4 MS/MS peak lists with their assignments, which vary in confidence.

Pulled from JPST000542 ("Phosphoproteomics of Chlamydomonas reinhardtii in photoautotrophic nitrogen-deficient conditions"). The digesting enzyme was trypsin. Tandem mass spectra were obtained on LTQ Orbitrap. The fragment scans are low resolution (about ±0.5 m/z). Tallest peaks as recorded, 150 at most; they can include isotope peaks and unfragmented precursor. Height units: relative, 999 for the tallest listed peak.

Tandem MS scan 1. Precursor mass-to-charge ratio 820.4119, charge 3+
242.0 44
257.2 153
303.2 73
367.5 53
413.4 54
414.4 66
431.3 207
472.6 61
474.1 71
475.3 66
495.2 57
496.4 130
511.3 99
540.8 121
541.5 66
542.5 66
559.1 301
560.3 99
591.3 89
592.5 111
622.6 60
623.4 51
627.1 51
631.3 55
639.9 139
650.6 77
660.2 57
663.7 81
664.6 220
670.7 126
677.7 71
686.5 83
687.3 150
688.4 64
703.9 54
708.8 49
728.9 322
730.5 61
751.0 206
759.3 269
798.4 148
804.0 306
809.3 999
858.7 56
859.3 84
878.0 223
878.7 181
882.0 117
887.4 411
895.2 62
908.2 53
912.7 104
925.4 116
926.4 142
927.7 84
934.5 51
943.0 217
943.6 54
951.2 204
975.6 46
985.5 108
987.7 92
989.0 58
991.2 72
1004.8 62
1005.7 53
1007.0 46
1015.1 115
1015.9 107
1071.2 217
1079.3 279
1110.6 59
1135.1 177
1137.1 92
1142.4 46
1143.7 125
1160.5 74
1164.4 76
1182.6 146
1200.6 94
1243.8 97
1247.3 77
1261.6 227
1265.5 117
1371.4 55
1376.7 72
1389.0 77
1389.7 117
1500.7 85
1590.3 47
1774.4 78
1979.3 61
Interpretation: QLIHQQQQQQQQQQQQQQR
Est. probability: 0.99
Interpreted peaks:
303.2: y2+
431.3: y3+
559.1: y4+
687.3: y5+
1071.2: y8+
664.6: y10++
242.0: b2+
759.3: b12++
887.4: b14++
951.2: b15++
1015.1: b16++
1079.3: b17++
925.4: y7-H2O+
926.4: y7-NH3+
474.1: b4-H2O+
859.3: b7-NH3+
878.0: b14-H2O++
688.4: y5+ M+1

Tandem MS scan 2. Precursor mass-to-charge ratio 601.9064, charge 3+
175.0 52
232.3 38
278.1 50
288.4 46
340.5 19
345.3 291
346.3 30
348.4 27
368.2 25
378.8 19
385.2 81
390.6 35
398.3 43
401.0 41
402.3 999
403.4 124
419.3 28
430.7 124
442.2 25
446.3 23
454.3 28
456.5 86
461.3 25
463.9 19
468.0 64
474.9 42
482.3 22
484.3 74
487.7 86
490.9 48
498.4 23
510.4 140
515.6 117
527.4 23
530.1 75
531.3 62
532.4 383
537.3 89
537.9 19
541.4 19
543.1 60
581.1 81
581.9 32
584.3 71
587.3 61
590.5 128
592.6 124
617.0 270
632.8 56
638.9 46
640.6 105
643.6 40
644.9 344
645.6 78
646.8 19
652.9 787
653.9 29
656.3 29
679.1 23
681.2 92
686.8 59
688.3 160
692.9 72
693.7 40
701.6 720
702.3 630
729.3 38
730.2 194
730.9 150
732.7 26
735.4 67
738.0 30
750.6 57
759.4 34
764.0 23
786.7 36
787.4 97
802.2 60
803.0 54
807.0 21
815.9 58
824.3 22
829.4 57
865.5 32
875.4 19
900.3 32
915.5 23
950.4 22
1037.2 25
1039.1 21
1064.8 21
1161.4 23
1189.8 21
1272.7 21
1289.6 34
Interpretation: TVY[+79.9663]GGGGGSGAGGDGGGGGGGGR
Est. probability: 0.55
Competing matches: T[+79.9663]VYGGGGGSGAGGDGGGGGGGGR (prob. 0.30); TVYGGGGGS[+79.9663]GAGGDGGGGGGGGR (prob. 0.15)
Same sequence; the site is what is uncertain.
Interpreted peaks under the best match:
175.0: y1+
402.3: y11++
430.7: y12++
681.2: y20++
701.6: b18++
730.2: b19++
385.2: y5-H2O+

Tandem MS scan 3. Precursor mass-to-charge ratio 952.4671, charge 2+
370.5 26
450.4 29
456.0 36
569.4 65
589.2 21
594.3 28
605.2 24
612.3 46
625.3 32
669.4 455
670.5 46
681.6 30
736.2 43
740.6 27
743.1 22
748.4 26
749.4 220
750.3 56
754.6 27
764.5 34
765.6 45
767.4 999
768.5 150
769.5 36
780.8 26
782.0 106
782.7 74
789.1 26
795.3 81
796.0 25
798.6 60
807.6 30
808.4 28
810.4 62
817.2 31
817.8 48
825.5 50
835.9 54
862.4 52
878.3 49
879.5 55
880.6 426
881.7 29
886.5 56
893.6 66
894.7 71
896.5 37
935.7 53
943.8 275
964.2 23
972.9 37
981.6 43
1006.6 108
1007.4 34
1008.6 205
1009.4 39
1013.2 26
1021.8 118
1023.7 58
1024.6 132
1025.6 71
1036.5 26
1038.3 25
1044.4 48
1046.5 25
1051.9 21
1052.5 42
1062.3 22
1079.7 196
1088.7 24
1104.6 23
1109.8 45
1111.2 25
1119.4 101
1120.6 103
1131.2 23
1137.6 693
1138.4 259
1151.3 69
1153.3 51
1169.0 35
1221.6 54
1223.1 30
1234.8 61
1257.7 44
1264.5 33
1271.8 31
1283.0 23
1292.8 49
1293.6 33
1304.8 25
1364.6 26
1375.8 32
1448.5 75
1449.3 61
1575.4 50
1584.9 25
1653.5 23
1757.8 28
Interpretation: GVDTPAAAAAAGALPTLGS[+79.9663]GR
Est. probability: 0.85
Competing matches: GVDTPAAAAAAGALPT[+79.9663]LGSGR (prob. 0.10)
Same sequence; the site is what is uncertain.
Interpreted peaks under the best match:
569.4: y5+
767.4: y7+
880.6: y8+
1008.6: y10+
1079.7: y11+
1221.6: y13+
1292.8: y14+
612.3: b7+
754.6: b9+
825.5: b10+
896.5: b11+
1024.6: b13+
1137.6: b14+
1234.8: b15+
669.4: y7-H3PO4+
749.4: y7-H2O+
782.7: y8-H3PO4+
862.4: y8-H2O+
981.6: y11-H3PO4+
594.3: b7-H2O+
807.6: b10-H2O+
935.7: b12-H2O+
1006.6: b13-H2O+
1120.6: b14-NH3+
943.8: p-H2O++
750.3: y7-H2O+ M+1
768.5: y7+ M+1
881.7: y8+ M+1
1007.4: b13-H2O+ M+1
1009.4: y10+ M+1
1025.6: b13+ M+1
1138.4: b14+ M+1
1293.6: y14+ M+1

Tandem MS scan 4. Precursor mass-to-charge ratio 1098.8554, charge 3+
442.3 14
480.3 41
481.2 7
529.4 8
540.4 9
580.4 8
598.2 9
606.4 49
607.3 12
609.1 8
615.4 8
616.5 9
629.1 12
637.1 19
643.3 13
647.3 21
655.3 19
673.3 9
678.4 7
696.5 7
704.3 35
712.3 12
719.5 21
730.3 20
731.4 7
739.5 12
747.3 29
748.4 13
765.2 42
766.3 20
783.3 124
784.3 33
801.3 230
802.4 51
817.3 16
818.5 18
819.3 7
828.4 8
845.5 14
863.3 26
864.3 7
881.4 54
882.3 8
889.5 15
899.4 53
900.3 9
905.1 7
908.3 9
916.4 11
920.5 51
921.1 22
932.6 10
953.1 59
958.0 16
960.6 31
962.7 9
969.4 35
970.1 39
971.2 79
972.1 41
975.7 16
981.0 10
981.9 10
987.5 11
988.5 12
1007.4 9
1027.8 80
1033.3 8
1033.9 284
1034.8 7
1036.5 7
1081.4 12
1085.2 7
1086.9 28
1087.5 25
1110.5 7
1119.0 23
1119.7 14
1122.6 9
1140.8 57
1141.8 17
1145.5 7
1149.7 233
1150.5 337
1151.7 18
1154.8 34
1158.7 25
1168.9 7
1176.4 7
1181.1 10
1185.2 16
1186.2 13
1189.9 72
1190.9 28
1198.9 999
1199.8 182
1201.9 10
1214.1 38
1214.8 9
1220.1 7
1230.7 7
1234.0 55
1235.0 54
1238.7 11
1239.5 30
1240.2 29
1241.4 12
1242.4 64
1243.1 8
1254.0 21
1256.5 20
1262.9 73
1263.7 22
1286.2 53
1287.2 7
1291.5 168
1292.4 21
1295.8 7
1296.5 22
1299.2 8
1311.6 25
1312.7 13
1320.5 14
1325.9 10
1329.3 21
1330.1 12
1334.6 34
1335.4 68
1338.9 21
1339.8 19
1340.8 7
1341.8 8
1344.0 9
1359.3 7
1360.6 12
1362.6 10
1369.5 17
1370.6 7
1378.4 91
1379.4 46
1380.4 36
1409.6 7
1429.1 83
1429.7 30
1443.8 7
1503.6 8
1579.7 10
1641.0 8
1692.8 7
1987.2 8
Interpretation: TGS[+79.9663]ITSSGGAPLFTPADAAAAAAAVAAVLGS[+79.9663]PAHR
Est. probability: 0.70
Competing matches: T[+79.9663]GSITSSGGAPLFTPADAAAAAAAVAAVLGS[+79.9663]PAHR (prob. 0.10); TGSIT[+79.9663]SSGGAPLFTPADAAAAAAAVAAVLGS[+79.9663]PAHR (prob. 0.10); TGSITS[+79.9663]SGGAPLFTPADAAAAAAAVAAVLGS[+79.9663]PAHR (prob. 0.05)
Same sequence; the site is what is uncertain.
Interpreted peaks under the best match:
480.3: y4+
647.3: y5+
704.3: y6+
1150.5: y24++
1198.9: y25++
1262.9: y27++
1291.5: y28++
1334.6: y29++
1378.4: y30++
1429.1: y31++
1033.9: b23++
1119.0: b25++
1154.8: b26++
606.4: y6-H3PO4+
719.5: y7-H3PO4+
783.3: y17-H2O++
971.2: y22-H3PO4++
1149.7: y25-H3PO4++
1242.4: y28-H3PO4++
1329.3: y30-H3PO4++
801.3: b10-H3PO4+
881.4: b10-H2O+
1158.7: b13-H3PO4+
481.2: y4+ M+1
607.3: y6-H3PO4+ M+1
802.4: b10-H3PO4+ M+1
882.3: b10-H2O+ M+1